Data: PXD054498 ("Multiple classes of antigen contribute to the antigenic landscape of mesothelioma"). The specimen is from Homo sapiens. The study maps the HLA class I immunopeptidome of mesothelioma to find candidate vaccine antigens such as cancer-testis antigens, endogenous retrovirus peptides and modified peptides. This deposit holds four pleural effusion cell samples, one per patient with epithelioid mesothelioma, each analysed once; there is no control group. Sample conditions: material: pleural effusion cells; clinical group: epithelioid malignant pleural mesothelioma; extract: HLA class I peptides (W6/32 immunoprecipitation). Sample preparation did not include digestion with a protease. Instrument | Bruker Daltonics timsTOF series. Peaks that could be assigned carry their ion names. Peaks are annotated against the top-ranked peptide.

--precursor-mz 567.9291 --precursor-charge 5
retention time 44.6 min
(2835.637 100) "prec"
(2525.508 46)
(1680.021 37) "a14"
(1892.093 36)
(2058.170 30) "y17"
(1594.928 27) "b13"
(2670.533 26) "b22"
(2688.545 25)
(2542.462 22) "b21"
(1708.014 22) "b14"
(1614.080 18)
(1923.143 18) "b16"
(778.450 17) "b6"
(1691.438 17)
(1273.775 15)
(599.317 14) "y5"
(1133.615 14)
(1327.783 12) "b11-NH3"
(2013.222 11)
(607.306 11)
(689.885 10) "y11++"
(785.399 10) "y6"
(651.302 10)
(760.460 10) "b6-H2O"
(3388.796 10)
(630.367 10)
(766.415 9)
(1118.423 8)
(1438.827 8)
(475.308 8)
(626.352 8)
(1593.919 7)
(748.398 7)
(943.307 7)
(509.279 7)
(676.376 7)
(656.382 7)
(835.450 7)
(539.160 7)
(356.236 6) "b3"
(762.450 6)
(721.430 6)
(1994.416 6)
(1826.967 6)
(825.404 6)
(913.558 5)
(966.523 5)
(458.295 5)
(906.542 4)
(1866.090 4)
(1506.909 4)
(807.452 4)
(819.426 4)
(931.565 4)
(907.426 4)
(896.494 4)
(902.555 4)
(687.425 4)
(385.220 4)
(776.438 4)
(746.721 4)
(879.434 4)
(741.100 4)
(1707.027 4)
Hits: {"RAKFKFPGRQKIHISKKWGFTKF": 0.90}
PTMs: none; Calculated mass: 2834.6337 Da; Mass error: -8.6 ppm; Intensity explained: 46%; Bonds covered: 10 of 22; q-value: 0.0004; Measured neutral mass: 2834.609 Da